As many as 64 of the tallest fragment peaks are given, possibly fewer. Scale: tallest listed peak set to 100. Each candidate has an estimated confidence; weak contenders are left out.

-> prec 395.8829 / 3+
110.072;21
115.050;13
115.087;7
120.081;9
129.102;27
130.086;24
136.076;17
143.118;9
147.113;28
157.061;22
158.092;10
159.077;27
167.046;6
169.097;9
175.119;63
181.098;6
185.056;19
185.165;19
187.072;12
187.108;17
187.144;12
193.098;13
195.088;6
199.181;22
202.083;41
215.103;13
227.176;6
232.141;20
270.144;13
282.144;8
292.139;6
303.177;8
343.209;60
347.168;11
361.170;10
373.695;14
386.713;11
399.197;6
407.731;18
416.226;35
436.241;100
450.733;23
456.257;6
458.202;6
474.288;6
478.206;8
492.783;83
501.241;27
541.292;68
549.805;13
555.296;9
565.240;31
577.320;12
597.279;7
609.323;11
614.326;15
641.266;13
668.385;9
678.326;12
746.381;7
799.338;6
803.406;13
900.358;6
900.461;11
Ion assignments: y(1) at 175.12, y(4) at 416.23, y(6)++ at 343.21, y(7)++ at 407.73, y(8)++ at 436.24, y(9)++ at 492.78, y(10)++ at 549.81, b(2) at 202.08, y(1)-NH3 at 158.09, y(4)-NH3 at 399.20, y(5)-NH3 at 555.30, y(6)-NH3 at 668.39, y(10)-NH3++ at 541.29, b(2)-NH3 at 185.06, int. GE-CO at 159.08, int. GE at 187.07, int. GELR at 456.26
Possible identities:
1) SNLGELRPGSR | very strong
Calculated monoisotopic mass: 1184.6262 Da; Error: +0.6 ppm; Share of listed intensity explained: 48%; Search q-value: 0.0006; From protein: Riboflavin synthase (ribE, P9WK35); Precursor neutral mass: 1184.627 Da

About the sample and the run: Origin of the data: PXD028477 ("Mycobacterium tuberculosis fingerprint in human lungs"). Organisms in this study: Homo sapiens and Mycobacterium tuberculosis H37Rv. Conditions of this sample: material: exhaled breath condensate; extract: total protein, trypsin digest. Enzyme used for proteolysis: trypsin. Which instrument? Q Exactive HF-X.